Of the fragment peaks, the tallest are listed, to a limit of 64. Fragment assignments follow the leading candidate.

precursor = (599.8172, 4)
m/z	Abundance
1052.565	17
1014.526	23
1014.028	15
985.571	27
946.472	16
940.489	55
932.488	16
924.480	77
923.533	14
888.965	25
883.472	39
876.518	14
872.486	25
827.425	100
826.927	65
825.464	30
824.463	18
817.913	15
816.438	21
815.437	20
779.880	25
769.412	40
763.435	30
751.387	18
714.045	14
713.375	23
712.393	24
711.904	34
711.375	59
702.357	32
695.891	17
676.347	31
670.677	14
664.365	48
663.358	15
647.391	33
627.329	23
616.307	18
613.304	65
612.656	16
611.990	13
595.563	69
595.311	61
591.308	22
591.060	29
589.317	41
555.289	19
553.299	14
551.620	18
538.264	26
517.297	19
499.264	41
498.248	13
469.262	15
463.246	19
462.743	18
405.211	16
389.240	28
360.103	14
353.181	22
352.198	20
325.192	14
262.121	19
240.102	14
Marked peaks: 389.24: y_3; 517.30: y_4; 664.37: y_5; 827.43: y_6; 924.48: y_7; 462.74: y_7++; 1052.57: y_8; 647.39: y_10++; 711.90: y_11++; 769.41: y_12++; 826.93: y_13++; 551.62: y_13+++; 883.47: y_14++; 589.32: y_14+++; 1014.03: y_16++; 676.35: y_16+++; 714.05: y_17+++; 616.31: b_10++; 940.49: b_15++; 627.33: b_15+++; 405.21: y_6-H2O++; 817.91: y_13-H2O++; 240.10: b_2-NH3; 352.20: b_3-H2O; 353.18: b_3-NH3; 499.26: b_4-H2O; 613.30: b_5-H2O; 595.31: precursor-H2O++++; 595.56: precursor-NH3++++; 360.10: int DDE; 463.25: y_7++ M+1; 1014.53: y_16++ M+1
Plausible peptides:
* QQLFNLDDEKLKPYFQLEK, 99%
Molecular formula: C111H170N26O33
Precursor mass error: -1.1 ppm
Explained intensity: 62%
Observed mass: 2395.240 Da
Order not fixed by the main ion series: F4-N5, L17-K19

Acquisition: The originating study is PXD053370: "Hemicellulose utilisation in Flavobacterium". Sample origin: Flavobacterium sp. F52. Recorded for this sample: material: whole cells; medium: minimal A medium with glucose. The digesting enzyme was trypsin. Acquisition instrument: Orbitrap Fusion.